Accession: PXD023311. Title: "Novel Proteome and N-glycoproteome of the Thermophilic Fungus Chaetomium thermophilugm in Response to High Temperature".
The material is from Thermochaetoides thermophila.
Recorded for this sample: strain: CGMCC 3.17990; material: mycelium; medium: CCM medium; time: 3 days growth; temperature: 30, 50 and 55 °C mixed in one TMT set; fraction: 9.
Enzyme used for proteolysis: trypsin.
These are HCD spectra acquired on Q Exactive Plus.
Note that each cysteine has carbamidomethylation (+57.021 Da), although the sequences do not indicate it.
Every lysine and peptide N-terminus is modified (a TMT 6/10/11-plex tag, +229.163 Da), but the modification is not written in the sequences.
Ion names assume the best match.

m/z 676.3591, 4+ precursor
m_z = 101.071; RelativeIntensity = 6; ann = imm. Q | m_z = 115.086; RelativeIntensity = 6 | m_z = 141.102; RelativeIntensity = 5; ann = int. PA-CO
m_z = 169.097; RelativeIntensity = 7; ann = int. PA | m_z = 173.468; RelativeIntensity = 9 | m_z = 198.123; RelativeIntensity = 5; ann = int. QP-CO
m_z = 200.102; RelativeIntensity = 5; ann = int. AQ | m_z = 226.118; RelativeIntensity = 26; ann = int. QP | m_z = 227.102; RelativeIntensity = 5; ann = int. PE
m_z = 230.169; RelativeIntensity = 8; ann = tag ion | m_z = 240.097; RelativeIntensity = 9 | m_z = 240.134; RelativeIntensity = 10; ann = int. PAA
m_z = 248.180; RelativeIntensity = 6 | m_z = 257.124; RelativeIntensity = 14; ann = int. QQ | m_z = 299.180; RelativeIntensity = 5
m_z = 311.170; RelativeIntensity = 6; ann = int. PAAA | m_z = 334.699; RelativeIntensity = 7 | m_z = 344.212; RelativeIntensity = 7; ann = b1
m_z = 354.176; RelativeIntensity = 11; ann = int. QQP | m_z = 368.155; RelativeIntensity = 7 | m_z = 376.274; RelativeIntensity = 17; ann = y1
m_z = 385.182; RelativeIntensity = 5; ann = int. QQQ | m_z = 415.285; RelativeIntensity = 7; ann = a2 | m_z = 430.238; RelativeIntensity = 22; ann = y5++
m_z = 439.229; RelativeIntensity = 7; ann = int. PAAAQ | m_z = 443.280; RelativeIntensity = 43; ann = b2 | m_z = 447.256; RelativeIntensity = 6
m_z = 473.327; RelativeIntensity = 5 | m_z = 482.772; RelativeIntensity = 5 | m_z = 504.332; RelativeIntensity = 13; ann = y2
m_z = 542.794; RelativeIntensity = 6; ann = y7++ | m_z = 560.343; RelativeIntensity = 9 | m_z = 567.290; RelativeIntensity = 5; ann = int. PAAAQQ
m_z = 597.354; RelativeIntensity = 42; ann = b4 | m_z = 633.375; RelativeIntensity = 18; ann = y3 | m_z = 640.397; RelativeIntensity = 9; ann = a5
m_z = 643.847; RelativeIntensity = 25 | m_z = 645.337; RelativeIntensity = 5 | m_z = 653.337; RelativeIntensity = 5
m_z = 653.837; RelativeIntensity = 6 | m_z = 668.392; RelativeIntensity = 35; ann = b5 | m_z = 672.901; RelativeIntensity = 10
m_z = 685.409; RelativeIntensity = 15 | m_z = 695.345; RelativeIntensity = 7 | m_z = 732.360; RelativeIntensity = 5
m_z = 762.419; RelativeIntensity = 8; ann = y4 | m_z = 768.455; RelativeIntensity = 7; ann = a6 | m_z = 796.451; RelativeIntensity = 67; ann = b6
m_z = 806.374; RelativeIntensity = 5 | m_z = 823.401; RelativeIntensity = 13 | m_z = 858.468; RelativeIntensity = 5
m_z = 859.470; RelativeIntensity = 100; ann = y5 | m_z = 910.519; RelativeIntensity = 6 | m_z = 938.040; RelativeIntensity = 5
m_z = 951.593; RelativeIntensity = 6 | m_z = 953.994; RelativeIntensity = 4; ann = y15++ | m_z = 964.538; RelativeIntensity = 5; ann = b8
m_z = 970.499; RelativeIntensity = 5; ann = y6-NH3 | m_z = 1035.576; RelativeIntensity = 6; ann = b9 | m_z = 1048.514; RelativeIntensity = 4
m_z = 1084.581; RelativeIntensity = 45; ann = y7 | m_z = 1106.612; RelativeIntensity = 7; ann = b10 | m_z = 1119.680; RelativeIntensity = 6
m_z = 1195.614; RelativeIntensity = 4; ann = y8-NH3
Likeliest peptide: NVPGAQPAAAQQQQPQPEEQK
Confidence: 99%
Modified residues: only the fixed ones | Monoisotopic mass: 2701.4189 Da | Intensity explained: 75% | Cleavages seen: 14 of 20 | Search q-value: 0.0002 | Source protein: Dolichyl-phosphate-mannose--protein mannosyltransferase (CTHT_0008630, G0S039) | Organism: Chaetomium thermophilum | Residues the ladder does not order: P3-G4, P7-A8, P15-Q16